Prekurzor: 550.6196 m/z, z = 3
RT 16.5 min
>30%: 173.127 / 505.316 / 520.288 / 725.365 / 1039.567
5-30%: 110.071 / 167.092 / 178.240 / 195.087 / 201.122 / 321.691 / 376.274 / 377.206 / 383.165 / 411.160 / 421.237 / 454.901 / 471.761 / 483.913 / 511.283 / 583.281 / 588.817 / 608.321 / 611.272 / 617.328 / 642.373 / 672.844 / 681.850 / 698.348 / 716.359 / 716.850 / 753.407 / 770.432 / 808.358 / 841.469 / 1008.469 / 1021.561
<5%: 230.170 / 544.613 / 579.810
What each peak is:
y11++ 725.365
y7++ 520.288
a2+ 173.127
y7+ 1039.567
y2+ 505.316
y1+ 376.274
y3+ 642.373
Imm-H 110.071
y11+++ 483.913
y3++ 321.691
b2+ 201.122
int SEGH 411.160
y9++ 617.328
y8++ 588.817
y4-NH3++ 377.206
int GH 195.087
b6+ 611.272
y6++ 471.761
b10+ 1008.469
y7-H2O++ 511.283
y10++ 681.850
y11-H2O++ 716.359
y5++ 421.237
y7-H2O+ 1021.561
a6+ 583.281
y4+ 770.432
y4-NH3+ 753.407
y9-H2O++ 608.321
y5+ 841.469
y10-H2O++ 672.844
y10+++ 454.901
y11-NH3++ 716.850
int GH-CO 167.092
y8-H2O++ 579.810
tag ion 230.170
precursor-H2O+++ 544.613
Candidate sequences:
- SLSEGHPTAQHEK(+229.16) 0.99
PTMs: a TMT 6/10/11-plex tag on K13
Precursor mass error: -0.1 ppm
Share of listed intensity explained: 95%
Bond coverage: 11 of 12
Taxon: Felis catus
Measured neutral mass: 1648.837 Da

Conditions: Organism of origin: Felis catus. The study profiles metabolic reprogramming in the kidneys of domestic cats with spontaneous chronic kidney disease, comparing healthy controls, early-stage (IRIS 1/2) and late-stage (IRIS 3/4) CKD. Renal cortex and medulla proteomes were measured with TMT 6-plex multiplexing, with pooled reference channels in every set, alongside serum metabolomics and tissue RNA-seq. Conditions of this sample: material: kidney cortex. Peptides were generated by digestion with trypsin. Instrument for these spectra: Orbitrap Fusion Lumos.